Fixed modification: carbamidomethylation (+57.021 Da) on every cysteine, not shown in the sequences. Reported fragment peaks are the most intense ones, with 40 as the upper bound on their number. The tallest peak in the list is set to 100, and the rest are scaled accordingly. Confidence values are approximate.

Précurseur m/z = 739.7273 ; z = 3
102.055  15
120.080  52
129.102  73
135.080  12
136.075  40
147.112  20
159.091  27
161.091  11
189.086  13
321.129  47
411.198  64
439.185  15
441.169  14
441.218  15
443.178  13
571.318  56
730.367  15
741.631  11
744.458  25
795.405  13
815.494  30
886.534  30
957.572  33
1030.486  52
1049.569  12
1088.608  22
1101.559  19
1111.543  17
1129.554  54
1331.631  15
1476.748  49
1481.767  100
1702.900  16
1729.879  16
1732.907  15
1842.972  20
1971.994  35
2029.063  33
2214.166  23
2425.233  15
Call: STGEAVRSQNVMAAASIANIVK, 90%
Modifications: none
Elemental formula: C92H161N29O32S
Monoisotopic mass: 2216.1583 Da
Precursor mass error: +0.8 ppm
Explained intensity: 43%
Backbone bonds with an ion: 9 of 21
Protein: T-complex protein 1 subunit alpha (Tcp1, P11983)
Position in protein: 12-33
Observed mass: 2216.160 Da
Stretches of unproven order: S1-T2, G3-N10, S16-I20
Explained peaks: 147.112 is y1, 744.458 is y7, 815.494 is y8, 886.534 is y9, 957.572 is y10, 1088.608 is y11, 2029.063 is y20, 189.086 is b2, 1030.486 is b10, 1129.554 is b11, 1331.631 is b13, 1971.994 is b20, 129.102 is y1-H2O, 1111.543 is b11-H2O, 161.091 is a2, 1101.559 is a11, 102.055 is imm E

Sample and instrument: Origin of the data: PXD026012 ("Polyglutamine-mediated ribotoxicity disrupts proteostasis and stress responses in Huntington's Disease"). Species listed for the study: Homo sapiens and Mus musculus. Experimental condition: method: HCD, Orbitrap MS/MS peak list (MaxQuant). Digest: trypsin. Peaks come from MaxQuant's processed lists, in which most multiply charged fragments are given as 1+.